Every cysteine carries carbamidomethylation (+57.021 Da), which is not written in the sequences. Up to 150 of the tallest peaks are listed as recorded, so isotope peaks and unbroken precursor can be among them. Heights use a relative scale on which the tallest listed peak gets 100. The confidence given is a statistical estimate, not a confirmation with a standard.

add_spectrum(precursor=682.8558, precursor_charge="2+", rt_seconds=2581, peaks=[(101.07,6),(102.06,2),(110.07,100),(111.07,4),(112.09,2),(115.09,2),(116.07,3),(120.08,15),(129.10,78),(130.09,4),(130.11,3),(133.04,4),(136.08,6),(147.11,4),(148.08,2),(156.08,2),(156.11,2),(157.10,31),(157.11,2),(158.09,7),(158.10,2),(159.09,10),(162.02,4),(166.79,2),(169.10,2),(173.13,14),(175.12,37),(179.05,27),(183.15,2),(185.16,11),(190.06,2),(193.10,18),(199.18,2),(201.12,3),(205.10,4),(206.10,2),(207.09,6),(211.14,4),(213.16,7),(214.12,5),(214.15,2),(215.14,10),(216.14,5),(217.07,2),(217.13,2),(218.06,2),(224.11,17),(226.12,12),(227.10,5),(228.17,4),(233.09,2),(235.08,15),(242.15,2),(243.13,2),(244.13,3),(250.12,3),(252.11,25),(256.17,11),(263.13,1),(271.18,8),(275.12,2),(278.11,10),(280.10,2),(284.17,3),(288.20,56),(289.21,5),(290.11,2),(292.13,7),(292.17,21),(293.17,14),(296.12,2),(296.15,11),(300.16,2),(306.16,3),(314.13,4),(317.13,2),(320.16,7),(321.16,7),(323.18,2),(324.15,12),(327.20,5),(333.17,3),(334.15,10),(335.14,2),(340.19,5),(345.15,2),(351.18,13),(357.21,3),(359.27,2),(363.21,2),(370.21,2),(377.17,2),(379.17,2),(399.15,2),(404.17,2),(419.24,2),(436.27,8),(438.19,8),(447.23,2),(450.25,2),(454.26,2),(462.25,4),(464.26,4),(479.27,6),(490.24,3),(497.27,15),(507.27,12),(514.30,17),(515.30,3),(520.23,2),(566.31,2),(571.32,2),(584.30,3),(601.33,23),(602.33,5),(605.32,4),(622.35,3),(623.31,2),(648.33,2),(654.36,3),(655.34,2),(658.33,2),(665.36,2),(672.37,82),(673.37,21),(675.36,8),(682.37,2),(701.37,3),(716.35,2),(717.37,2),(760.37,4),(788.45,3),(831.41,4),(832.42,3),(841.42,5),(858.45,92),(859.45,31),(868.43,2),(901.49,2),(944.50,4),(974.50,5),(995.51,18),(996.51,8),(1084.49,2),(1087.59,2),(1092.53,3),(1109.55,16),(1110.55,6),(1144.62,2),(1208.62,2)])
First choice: (carb)-IVNHWASPELR
Chance of being right: 0.99
Close rivals: none close
Modifications: carbamylation on the N-terminus | Calculated monoisotopic mass: 1363.6997 Da | Error: -1.9 ppm | Measured neutral mass: 1363.697 Da | Residues whose order the peaks leave open: P8-E9
Fragment annotation: 175.12 -> y1 | 288.20 -> y2 | 514.30 -> y4 | 601.33 -> y5 | 672.37 -> y6 | 858.45 -> y7 | 995.51 -> y8 | 1109.55 -> y9 | 1208.62 -> y10 | 157.10 -> b1 | 256.17 -> b2 | 370.21 -> b3 | 507.27 -> b4 | 157.11 -> y1-H2O | 158.09 -> y1-NH3 | 271.18 -> y2-NH3 | 497.27 -> y4-NH3 | 584.30 -> y5-NH3 | 292.17 -> y5-H2O 2+ | 654.36 -> y6-H2O | 655.34 -> y6-NH3 | 841.42 -> y7-NH3 | 1092.53 -> y9-NH3 | 490.24 -> b4-NH3 | 129.10 -> a1 | 228.17 -> a2 | 479.27 -> a4 | 214.12 -> int(VN) | 215.14 -> int(EL-CO) | 224.11 -> int(NH-CO) | 227.10 -> int(PE) | 243.13 -> int(EL) | 252.11 -> int(NH) | 296.12 -> int(SPE-H2O) | 296.15 -> int(HW-CO) | 314.13 -> int(SPE) | 324.15 -> int(HW) | 340.19 -> int(PEL) | 345.15 -> int(WAS) | 351.18 -> int(VNH) | 438.19 -> int(NHW) | 102.06 -> immonium E | 110.07 -> immonium H | 112.09 -> immonium R-NH3 | 159.09 -> immonium W | 111.07 -> immonium H isotope | 130.11 -> a1 isotope | 158.10 -> b1 isotope | 289.21 -> y2 isotope | 515.30 -> y4 isotope | 602.33 -> y5 isotope | 673.37 -> y6 isotope | 859.45 -> y7 isotope | 996.51 -> y8 isotope | 1110.55 -> y9 isotope

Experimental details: The specimen is from Homo sapiens. Sample conditions: clinical group: histologically normal; time: adult; material: monocytes; extract: basic reversed-phase peptide fractionation; method: basic reversed-phase fractionation, LTQ Orbitrap Velos; fraction: 23. Protease used: trypsin. The fragments were produced by HCD.